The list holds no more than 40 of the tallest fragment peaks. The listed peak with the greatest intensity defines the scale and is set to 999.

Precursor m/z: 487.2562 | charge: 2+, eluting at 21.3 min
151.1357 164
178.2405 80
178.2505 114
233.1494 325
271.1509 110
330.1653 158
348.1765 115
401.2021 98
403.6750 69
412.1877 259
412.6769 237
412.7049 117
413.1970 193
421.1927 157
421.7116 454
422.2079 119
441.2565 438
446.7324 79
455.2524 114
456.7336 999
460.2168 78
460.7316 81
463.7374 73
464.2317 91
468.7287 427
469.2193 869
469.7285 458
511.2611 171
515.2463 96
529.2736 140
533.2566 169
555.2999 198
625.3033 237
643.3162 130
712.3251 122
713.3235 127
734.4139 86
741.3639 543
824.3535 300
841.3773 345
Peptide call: NRAVNGETL
Confidence in the match: fairly confident, 95%
Modifications: none | Formula: C39H68N14O15 | Taxon: Homo sapiens | Neutral mass: 972.498 Da
Fragment assignments: 233.1494 [y2], 271.1509 [b2], 401.2021 [y4-H2O], 412.7049 [b8-H2O²⁺], 413.1970 [b8-NH3²⁺], 421.7116 [b8²⁺], 441.2565 [b4], 515.2463 [y5-H2O], 533.2566 [y5], 555.2999 [b5], 741.3639 [b7]

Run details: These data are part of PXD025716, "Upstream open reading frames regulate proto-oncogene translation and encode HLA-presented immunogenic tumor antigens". Sample origin: Homo sapiens. Conditions of this sample: material: CD34-enriched hematopoietic progenitor cells from mobilized blood; clinical group: benign (no hematological malignancy); extract: HLA class I peptides (W6/32 immunoaffinity); method: nano-LC-MS/MS, Orbitrap Fusion Lumos, CID, positive. Take into account that no protease digestion was applied to these peptides. Fragmentation: CID.